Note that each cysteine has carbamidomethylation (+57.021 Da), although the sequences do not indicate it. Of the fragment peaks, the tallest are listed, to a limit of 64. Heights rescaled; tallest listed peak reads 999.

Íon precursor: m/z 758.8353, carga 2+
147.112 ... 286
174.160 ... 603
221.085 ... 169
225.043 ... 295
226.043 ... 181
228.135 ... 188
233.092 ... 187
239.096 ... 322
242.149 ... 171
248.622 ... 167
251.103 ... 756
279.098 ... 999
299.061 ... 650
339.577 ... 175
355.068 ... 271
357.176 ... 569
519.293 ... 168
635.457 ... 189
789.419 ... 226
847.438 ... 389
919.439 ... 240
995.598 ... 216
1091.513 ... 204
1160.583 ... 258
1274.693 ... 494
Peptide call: YDFDEAQEMLQK, 90%
Elemental formula: C66H97N15O24S | Calculated mass: 1515.6552 Da | Mass error: +0.6 ppm | Matched intensity: 33% | Bonds covered: 5 of 11 | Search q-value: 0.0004 | Taxon: Caenorhabditis elegans | Observed mass: 1515.656 Da
What each peak is:
147.112 ... 286 [y1]
174.160 ... 603 [none]
221.085 ... 169 [none]
225.043 ... 295 [none]
226.043 ... 181 [none]
228.135 ... 188 [none]
233.092 ... 187 [none]
239.096 ... 322 [none]
242.149 ... 171 [none]
248.622 ... 167 [none]
251.103 ... 756 [a2]
279.098 ... 999 [b2]
299.061 ... 650 [none]
339.577 ... 175 [none]
355.068 ... 271 [none]
357.176 ... 569 [none]
519.293 ... 168 [y4]
635.457 ... 189 [none]
789.419 ... 226 [none]
847.438 ... 389 [y7]
919.439 ... 240 [none]
995.598 ... 216 [none]
1091.513 ... 204 [y9]
1160.583 ... 258 [none]
1274.693 ... 494 [none]

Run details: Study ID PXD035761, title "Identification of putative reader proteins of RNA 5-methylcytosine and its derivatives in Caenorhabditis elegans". Material from Caenorhabditis elegans was analysed. Sample details: material: whole worm lysate, RNA bait pulldown; time: gravid adult; medium: NGM plates with E. coli HB101. The proteins were cleaved with trypsin. These spectra were measured on Q Exactive. The peak lists were processed by MaxQuant, which moves fragments of known charge to their 1+ m/z.